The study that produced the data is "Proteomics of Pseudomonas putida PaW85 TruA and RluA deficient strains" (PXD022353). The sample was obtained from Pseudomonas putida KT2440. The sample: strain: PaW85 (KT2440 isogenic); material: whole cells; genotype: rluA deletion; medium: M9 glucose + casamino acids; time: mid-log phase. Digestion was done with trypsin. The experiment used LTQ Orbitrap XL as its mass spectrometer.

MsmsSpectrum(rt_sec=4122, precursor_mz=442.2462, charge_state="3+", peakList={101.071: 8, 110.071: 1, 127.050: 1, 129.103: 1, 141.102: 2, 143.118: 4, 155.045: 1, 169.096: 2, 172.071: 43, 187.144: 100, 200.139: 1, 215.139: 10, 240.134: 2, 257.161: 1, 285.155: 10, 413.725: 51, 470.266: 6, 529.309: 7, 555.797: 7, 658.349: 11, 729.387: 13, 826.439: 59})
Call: TLGNLPAEERPK - 99%
Calculated monoisotopic mass: 1323.7147 Da; Precursor mass error: +1.6 ppm; Explained intensity: 94%; Backbone bonds with an ion: 6 of 11; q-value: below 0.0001; Protein match: Phenylalanine--tRNA ligase alpha subunit (pheS, Q88K23); Protein positions: 44-55; Taxon: Pseudomonas putida; Order not fixed by the main ion series: T1-L2, G3-N4, E9-K12
What each peak is: 529.309 y4, 658.349 y5, 729.387 y6, 826.439 y7, 413.725 y7 2+, 470.266 y8 2+, 555.797 y10 2+, 215.139 b2, 129.103 y1-H2O, 187.144 a2, 141.102 internal-PA-CO, 169.096 internal-PA, 172.071 internal-GN, 285.155 internal-LGN